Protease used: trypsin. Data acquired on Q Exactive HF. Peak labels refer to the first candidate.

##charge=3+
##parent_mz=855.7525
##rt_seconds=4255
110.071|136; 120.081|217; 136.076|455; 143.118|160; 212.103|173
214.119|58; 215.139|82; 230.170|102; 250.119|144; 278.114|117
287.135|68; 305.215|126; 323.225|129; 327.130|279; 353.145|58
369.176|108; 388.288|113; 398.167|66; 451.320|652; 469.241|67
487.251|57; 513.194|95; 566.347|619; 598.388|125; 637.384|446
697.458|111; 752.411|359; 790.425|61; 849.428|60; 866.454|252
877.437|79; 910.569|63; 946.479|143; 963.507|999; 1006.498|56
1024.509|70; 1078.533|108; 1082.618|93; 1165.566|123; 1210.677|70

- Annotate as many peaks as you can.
  451.320 (y1 +K(+304.21)) | 566.347 (y2 +D) | 637.384 (y3 +A) | 752.411 (y4 +D) | 866.454 (y5 +N) | 963.507 (y6 +P) | 1078.533 (y7 +D) | 1165.566 (y8 +S) | 215.139 (b2 +IT) | 487.251 (b5 +GQS) | 877.437 (b9) | 1024.509 (b10 +F) | 849.428 (y5-NH3) | 946.479 (y6-NH3) | 469.241 (b5-H2O) | 1006.498 (b10-H2O) | 212.103 (int(PN)) | 214.119 (int(VN)) | 250.119 (int(NY-CO)) | 278.114 (int(NY)) | 287.135 (int(TGQ)) | 327.130 (int(DPN)) | 398.167 (int(PNDA)) | 513.194 (int(PNDAD)) | 120.081 (imm F) | 136.076 (imm Y) | 305.215 (cleaved tag)

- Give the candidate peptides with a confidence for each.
  ITGQSLGYGFVNYSDPNDADK(+304.21)
Assignment confidence: very high, 99%

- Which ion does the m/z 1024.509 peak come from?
  It is b10 at m/z 1024.509: the first 10 residues (ITGQSLGYGF), charge 1+.

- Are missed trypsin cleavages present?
  It has none.

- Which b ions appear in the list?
  b2, b5, b9 and b10.

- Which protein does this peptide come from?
  ELAV-like protein (Elavl3, A0A8I6ATM0), residues 237 to 257.